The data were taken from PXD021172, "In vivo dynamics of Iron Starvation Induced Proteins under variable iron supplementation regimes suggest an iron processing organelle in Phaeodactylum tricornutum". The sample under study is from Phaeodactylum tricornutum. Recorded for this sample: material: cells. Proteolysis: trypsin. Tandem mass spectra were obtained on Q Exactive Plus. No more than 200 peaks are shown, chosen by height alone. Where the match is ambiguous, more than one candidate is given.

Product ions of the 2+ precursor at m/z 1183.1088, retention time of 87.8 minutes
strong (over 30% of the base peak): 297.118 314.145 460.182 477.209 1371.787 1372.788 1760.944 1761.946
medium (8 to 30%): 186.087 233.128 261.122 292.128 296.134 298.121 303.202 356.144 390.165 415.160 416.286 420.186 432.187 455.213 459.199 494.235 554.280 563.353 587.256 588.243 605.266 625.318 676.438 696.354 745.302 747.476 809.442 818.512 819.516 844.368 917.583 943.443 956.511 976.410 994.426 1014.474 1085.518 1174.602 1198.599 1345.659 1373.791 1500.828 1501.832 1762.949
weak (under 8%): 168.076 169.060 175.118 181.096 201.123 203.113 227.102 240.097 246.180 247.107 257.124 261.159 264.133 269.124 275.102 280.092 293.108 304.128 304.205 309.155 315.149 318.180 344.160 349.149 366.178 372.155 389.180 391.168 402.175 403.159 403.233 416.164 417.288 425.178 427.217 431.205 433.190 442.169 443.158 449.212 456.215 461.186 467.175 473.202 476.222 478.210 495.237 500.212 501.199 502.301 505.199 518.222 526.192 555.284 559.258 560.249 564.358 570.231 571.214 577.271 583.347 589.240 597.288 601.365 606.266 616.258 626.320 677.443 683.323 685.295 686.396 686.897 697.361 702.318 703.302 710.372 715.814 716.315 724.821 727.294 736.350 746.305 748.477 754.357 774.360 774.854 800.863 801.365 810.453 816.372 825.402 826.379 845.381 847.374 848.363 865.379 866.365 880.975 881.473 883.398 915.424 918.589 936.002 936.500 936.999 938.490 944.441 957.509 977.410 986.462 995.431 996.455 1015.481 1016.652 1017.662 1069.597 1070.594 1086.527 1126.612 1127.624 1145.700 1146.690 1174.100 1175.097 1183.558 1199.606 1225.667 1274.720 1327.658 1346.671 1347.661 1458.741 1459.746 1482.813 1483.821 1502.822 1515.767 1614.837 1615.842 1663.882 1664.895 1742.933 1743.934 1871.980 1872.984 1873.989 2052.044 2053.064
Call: QGQYQPYEPEEVVAALFIGVK
Match confidence: confident
Competing matches: none
PTMs: none
Formula: C110H165N25O33
Monoisotopic mass: 2364.2002 Da
Matched intensity: 72%
Cleavages seen: 17 of 20
Order not fixed by the main ion series: Q1-G2, P9-E10, V20-K21
Annotated peaks: b3-NH3 = 297.118, y16 isotope = 1761.946, y16 = 1760.944, y13 = 1371.787, b3 = 314.145, y13 isotope = 1372.788, b4-NH3 = 460.182, b4 = 477.209, internal QY = 292.128, y16 2nd isotope = 1762.949, internal PYE = 390.165, b5-H2O = 587.256, b5-NH3 = 588.243, y5 = 563.353, b2 = 186.087, y8 = 818.512, b5 = 605.266, y3 = 303.202, internal PEEV = 455.213, y9 = 917.583, y7 = 747.476, y6 = 676.438, y13 2nd isotope = 1373.791, internal EPE = 356.144, y14 = 1500.828, y4 = 416.286, internal PEEVV = 554.280, b4-H2O = 459.199, b3-NH3 isotope = 298.121, b3-H2O = 296.134, internal PEEVVA = 625.318, internal PY = 261.122, p-NH3^2 = 1174.602, internal PY-CO = 233.128, internal QYQ = 420.186, b8 = 994.426, y8 isotope = 819.516, internal PYEPEE = 745.302, y14 isotope = 1501.832, b8-H2O = 976.410, b2-NH3 = 169.060, y17-NH3 = 1871.980, p-NH3^2 isotope = 1175.097, y10 = 1016.652, y17-NH3 isotope = 1872.984, y9 isotope = 918.589, y11 = 1145.700, a4 = 449.212, internal GQY = 349.149, b4-NH3 isotope = 461.186, b8-H2O isotope = 977.410, y17-H2O^2 isotope = 936.500, b4 isotope = 478.210, internal EP = 227.102, b3 isotope = 315.149, y17-H2O^2 = 936.002, b2-H2O = 168.076, p-H2O^2 = 1174.100, y15 isotope = 1664.895, internal QPYE = 518.222, y5 isotope = 564.358, y15 = 1663.882, y7 isotope = 748.477, b8 isotope = 995.431, y6 isotope = 677.443, b5 isotope = 606.266, y16^2 isotope = 881.473, y10 isotope = 1017.662, internal PYE isotope = 391.168, internal PEEV isotope = 456.215, b7 = 865.379, y17-H2O^2 2nd isotope = 936.999, y2 = 246.180, y16^2 = 880.975, y14-H2O = 1482.813, y16-H2O isotope = 1743.934, y13^2 = 686.396, internal PYE-H2O = 372.155, y16-H2O = 1742.933, y17-NH3 2nd isotope = 1873.989, internal QY-CO = 264.133, y14-H2O isotope = 1483.821, y3 isotope = 304.205, b7-NH3 = 848.363, internal PEEVV isotope = 555.284, internal PYEPEE isotope = 746.305, internal YQP = 389.180, internal PYEPE = 616.258, b7-H2O = 847.374, a5 = 577.271, internal FIG = 318.180, internal AALF = 403.233, y4 isotope = 417.288, y13^2 isotope = 686.897, b6 = 702.318, internal PEEVVA isotope = 626.320, b6-NH3 = 685.295, internal LF = 261.159